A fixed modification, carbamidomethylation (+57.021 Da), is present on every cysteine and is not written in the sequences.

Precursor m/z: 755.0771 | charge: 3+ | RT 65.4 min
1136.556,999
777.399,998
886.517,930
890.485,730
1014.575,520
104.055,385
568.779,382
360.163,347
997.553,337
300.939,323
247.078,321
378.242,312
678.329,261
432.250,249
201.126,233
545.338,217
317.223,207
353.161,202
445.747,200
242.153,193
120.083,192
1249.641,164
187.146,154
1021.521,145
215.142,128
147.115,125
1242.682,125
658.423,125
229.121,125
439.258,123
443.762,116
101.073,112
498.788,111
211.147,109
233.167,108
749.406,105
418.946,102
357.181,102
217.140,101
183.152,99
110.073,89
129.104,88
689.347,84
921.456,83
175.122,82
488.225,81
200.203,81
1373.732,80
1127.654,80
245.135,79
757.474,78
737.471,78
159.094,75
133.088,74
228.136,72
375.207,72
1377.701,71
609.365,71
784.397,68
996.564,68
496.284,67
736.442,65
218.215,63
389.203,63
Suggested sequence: SQHPDLVIMDIQMPLLDGLK
ID confidence: very strong, 99%
PTMs: none | Formula: C100H167N25O30S2 | Error: +15.1 ppm | Bonds covered: 14 of 19 | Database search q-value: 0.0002 | Protein: ANTAR domain-containing response regulator (RAK27_04040, A0AAW9K3L4) | Protein positions: 45-64 | Organism: Carnobacterium maltaromaticum | Neutral mass: 2262.209 Da | Residues whose order the peaks leave open: S1-H3, P4-L6, G18-L19
Peaks accounted for:
m/z 101.073: immonium Q
m/z 104.055: immonium M
m/z 110.073: immonium H
m/z 129.104: y1-H2O
m/z 147.115: y1
m/z 183.152: int PL-CO
m/z 201.126: int DL-CO
m/z 211.147: int PL
m/z 217.140: int IM-CO
m/z 229.121: int DL
m/z 242.153: int IQ
m/z 245.135: int IM
m/z 247.078: int MD
m/z 317.223: y3
m/z 353.161: b3
m/z 357.181: int DIQ
m/z 360.163: int IMD
m/z 378.242: y7^2
m/z 389.203: b7^2
m/z 432.250: y4
m/z 439.258: int PLLD
m/z 443.762: y8^2
m/z 445.747: b8^2
m/z 488.225: int MDIQ
m/z 496.284: int PLLDG
m/z 498.788: y9-H2O^2
m/z 545.338: y5
m/z 568.779: b10^2
m/z 609.365: int PLLDGL
m/z 658.423: y6
m/z 678.329: b6
m/z 689.347: b12^2
m/z 737.471: y7-H2O
m/z 749.406: prec-NH3^3
m/z 777.399: b7
m/z 886.517: y8
m/z 890.485: b8
m/z 996.564: y9-H2O
m/z 997.553: y9-NH3
m/z 1014.575: y9
m/z 1021.521: b9
m/z 1127.654: y10
m/z 1136.556: b10
m/z 1242.682: y11
m/z 1249.641: b11
m/z 1373.732: y12
m/z 1377.701: b12

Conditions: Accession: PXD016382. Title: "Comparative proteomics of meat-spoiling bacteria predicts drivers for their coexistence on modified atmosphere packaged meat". Recorded for this sample: material: bacterial cells; medium: meat simulation medium; time: exponential growth phase. The sample was digested using trypsin. Instrument used: Q Exactive HF-X. Fragmentation used: HCD.